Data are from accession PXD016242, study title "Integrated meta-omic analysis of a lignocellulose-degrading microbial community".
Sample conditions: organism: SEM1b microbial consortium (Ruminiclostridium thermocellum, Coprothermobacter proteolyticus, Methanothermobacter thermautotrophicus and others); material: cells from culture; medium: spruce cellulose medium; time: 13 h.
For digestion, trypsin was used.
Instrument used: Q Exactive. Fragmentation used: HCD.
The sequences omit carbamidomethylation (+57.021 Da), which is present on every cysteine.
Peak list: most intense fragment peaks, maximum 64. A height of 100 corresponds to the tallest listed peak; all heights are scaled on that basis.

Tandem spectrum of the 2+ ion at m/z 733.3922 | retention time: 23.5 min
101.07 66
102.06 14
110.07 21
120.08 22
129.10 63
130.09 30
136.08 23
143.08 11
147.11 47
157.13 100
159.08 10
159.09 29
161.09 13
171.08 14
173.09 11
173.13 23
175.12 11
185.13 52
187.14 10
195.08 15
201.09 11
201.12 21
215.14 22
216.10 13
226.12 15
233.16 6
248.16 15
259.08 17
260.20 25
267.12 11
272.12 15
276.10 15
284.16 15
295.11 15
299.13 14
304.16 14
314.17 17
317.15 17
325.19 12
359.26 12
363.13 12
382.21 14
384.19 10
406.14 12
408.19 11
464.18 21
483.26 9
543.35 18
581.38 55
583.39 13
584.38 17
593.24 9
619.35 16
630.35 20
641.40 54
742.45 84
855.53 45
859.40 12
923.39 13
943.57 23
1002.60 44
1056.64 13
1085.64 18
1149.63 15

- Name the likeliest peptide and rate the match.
  1. TSQM(+15.99)FITGPQVIK [high]

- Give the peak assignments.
  147.11 y1
260.20 y2
359.26 y3
584.38 y5
641.40 y6
742.45 y7
855.53 y8
1002.60 y9
1149.63 y10
317.15 b3
464.18 b4
129.10 y1-H2O
130.09 y1-NH3
630.35 y11-H2O^2+
171.08 b2-H2O
299.13 b3-H2O
593.24 b5-H2O
161.09 a2
325.19 int(PQV)
363.13 int(SQM(+15.99))
382.21 int(GPQV)
384.19 int(TGPQ)
408.19 int(M(+15.99)FI)
101.07 Q immonium
120.08 F immonium